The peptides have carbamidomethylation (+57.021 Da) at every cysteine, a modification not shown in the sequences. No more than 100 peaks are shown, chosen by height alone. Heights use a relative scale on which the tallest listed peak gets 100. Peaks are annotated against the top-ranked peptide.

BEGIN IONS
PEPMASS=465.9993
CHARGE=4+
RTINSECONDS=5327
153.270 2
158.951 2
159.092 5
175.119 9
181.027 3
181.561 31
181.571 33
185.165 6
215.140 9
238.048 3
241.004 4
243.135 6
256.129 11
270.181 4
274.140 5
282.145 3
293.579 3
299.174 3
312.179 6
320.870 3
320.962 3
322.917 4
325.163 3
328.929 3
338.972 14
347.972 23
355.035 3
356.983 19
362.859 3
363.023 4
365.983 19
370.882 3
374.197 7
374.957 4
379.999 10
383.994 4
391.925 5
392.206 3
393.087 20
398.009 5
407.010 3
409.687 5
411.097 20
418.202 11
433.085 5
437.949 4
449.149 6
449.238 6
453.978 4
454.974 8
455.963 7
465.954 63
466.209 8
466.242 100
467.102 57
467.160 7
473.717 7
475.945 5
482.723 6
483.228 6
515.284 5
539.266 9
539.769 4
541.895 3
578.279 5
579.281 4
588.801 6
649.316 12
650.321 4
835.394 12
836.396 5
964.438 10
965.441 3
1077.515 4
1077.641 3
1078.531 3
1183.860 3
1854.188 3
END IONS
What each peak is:
ion	m/z
y1	175.119
y2	312.179
y3	449.238
y4	578.279
y5	649.316
y5++	325.163
y6	835.394
y6++	418.202
y7	964.438
y7++	482.723
y8	1077.515
y8++	539.266
y9++	588.801
b3	274.140
b5	515.284
y6-NH3++	409.687
y7-H2O++	473.717
b3-H2O	256.129
immonium W	159.092
y7++ iso1	483.228
y8++ iso1	539.769
y4 iso1	579.281
y5 iso1	650.321
y6 iso1	836.396
y7 iso1	965.441
Putative peptide: SSVLQK[+42.0106]VIEWAEHHR
Conf.: almost certain, 99%
Modifications: acetylation on K6
Formula: C83H129N25O24
Monoisotopic mass: 1859.9642 Da
Error: +2.1 ppm
Share of listed intensity explained: 22%
Taxon: Saccharomyces cerevisiae
Stretches of unproven order: S1-V3, L4-Q5

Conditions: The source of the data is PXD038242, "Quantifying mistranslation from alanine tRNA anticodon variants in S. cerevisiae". Species sampled: Saccharomyces cerevisiae. Protease for the digest: trypsin. These are HCD spectra acquired on Orbitrap Eclipse.